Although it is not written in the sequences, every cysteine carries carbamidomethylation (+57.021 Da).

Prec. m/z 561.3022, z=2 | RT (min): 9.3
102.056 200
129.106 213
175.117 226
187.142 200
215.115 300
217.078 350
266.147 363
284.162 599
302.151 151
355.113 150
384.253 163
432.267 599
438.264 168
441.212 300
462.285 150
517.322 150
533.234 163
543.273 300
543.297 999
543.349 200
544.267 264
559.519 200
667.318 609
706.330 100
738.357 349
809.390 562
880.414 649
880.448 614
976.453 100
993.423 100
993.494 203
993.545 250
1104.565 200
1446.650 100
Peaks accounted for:
  102.056 Imm-E
  175.117 y1
  384.253 b4
  438.264 b5-NH3
  441.212 y3
  667.318 y5
  738.357 y6
  809.390 y7
  880.414 y8
  976.453 y9-NH3
  993.494 y9
Best candidate: KLAAAPEHER [0.90]
Modified residues: none
Elemental formula: C48H80N16O15
Intensity explained: 34%
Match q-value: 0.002
Precursor neutral mass: 1120.590 Da
Order not fixed by the main ion series: P6-E7, H8-E9

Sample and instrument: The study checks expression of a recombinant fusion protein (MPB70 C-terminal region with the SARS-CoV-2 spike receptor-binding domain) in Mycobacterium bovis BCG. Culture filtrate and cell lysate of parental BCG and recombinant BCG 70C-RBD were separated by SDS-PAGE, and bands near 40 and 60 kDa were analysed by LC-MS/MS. Conditions of this sample: organism: Mycobacterium bovis BCG; medium: Sauton medium; extract: SDS-PAGE gel band, in-gel trypsin digest. Protease used: trypsin. Data acquired on TripleTOF 5600.